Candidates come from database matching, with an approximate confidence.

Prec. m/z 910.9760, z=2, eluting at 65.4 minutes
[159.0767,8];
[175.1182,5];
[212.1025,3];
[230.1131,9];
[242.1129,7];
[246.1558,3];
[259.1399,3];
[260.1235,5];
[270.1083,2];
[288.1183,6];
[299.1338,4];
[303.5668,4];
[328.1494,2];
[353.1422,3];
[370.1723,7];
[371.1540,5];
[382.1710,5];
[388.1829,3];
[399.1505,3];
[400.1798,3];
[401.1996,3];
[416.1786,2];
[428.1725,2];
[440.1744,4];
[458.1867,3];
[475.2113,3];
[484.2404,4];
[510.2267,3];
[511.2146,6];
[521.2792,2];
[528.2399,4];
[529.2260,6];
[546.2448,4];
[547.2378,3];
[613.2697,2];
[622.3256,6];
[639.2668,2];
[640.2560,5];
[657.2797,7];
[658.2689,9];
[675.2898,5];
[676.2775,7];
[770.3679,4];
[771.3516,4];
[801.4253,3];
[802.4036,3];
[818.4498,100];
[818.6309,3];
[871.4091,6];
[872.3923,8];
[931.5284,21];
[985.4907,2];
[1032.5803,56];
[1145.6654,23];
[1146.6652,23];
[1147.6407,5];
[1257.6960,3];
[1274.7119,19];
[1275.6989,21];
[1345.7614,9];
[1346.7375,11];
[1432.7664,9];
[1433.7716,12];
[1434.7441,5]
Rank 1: SATQSAEITIPVTFQAR at M+1
Conf.: strong
Also possible: none in contention
Formula: C79H130N22O27
Theoretical neutral mass: 1818.9476 Da
Share of listed intensity explained: 79%
Neutral mass: 1819.937 Da (M+1 peak)
Residues the ladder does not order: S1-A2, P11-V12, F14-Q15
Ions assigned: b2 159.08 | y1 175.12 | internal-TQ-H2O 212.10 | internal-TQ 230.11 | b3-H2O 242.11 | y2 246.16 | b3 260.12 | internal-SAE-H2O 270.11 | internal-SAE 288.12 | b4-H2O 370.17 | b4-NH3 371.15 | b4 388.18 | internal-SAEI 401.20 | internal-QSAE 416.18 | b5-NH3 458.19 | b5 475.21 | y4 521.28 | b6-H2O 528.24 | b6-NH3 529.23 | b6 546.24 | y5 622.33 | b7-H2O 657.28 | b7-NH3 658.27 | b7 675.29 | b8-H2O 770.37 | b8-NH3 771.35 | y7-NH3 801.43 | y7 818.45 | b9-H2O 871.41 | b9-NH3 872.39 | y8 931.53 | b10-NH3 985.49 | y9 1032.58 | y10 1145.67 | y10+i 1146.67 | y11-NH3 1257.70 | y11 1274.71 | y12 1345.76 | y13 1432.77 | y13+i 1433.77

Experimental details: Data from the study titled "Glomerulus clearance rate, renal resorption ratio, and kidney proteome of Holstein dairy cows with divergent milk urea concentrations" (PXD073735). The sample under study is from Bos taurus. Sample conditions: strain: German Holstein; material: kidney cortex and medulla; medium: total mixed ration, 15% crude protein. Peptides were generated by digestion with trypsin. Acquisition instrument: Q Exactive HF.